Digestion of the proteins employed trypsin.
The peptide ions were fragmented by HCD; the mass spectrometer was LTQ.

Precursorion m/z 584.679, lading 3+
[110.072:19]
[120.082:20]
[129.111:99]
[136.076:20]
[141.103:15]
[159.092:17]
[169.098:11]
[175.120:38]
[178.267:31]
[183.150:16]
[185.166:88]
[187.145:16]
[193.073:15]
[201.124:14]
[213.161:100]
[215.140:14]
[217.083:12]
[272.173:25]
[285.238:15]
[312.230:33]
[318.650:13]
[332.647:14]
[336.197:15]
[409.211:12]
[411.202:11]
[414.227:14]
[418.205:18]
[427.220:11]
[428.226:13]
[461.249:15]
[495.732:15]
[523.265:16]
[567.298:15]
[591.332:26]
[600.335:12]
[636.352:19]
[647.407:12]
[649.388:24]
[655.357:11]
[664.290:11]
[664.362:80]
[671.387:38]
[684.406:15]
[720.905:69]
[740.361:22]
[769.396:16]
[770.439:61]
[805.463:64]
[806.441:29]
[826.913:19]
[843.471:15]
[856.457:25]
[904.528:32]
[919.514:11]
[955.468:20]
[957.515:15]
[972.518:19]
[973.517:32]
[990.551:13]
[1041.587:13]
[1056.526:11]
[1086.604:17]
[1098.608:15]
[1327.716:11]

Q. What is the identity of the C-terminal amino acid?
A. Arginine (R)

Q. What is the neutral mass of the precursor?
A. 1751.015 Da, the result of (m/z minus 1.00728) times 3.

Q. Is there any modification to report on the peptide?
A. Nope.

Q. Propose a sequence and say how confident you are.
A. VLVIGATGHVGTYLVPR, confident, 99%

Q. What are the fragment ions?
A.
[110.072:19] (H immonium)
[120.082:20] (none)
[129.111:99] (none)
[136.076:20] (Y immonium)
[141.103:15] (none)
[159.092:17] (none)
[169.098:11] (none)
[175.120:38] (y1)
[178.267:31] (none)
[183.150:16] (none)
[185.166:88] (a2)
[187.145:16] (none)
[193.073:15] (none)
[201.124:14] (none)
[213.161:100] (b2)
[215.140:14] (none)
[217.083:12] (none)
[272.173:25] (y2)
[285.238:15] (none)
[312.230:33] (b3)
[318.650:13] (none)
[332.647:14] (none)
[336.197:15] (none)
[409.211:12] (none)
[411.202:11] (none)
[414.227:14] (none)
[418.205:18] (none)
[427.220:11] (none)
[428.226:13] (none)
[461.249:15] (none)
[495.732:15] (none)
[523.265:16] (none)
[567.298:15] (none)
[591.332:26] (y11-H2O²⁺)
[600.335:12] (y11²⁺)
[636.352:19] (none)
[647.407:12] (none)
[649.388:24] (none)
[655.357:11] (y13-H2O²⁺)
[664.290:11] (none)
[664.362:80] (y13²⁺)
[671.387:38] (none)
[684.406:15] (none)
[720.905:69] (y14²⁺)
[740.361:22] (none)
[769.396:16] (none)
[770.439:61] (y15²⁺)
[805.463:64] (y7)
[806.441:29] (none)
[826.913:19] (none)
[843.471:15] (none)
[856.457:25] (none)
[904.528:32] (y8)
[919.514:11] (none)
[955.468:20] (none)
[957.515:15] (none)
[972.518:19] (none)
[973.517:32] (none)
[990.551:13] (none)
[1041.587:13] (y9)
[1056.526:11] (none)
[1086.604:17] (none)
[1098.608:15] (y10)
[1327.716:11] (y13)

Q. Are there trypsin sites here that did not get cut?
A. No site was missed.

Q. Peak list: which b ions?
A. b2 and b3.

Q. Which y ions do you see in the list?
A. y1, y2, y7, y8, y9, y10, y11, y13, y14 and y15.

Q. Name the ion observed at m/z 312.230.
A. Peak at m/z 312.230, assigned b3: the first 3 residues (VLV), charge 1+.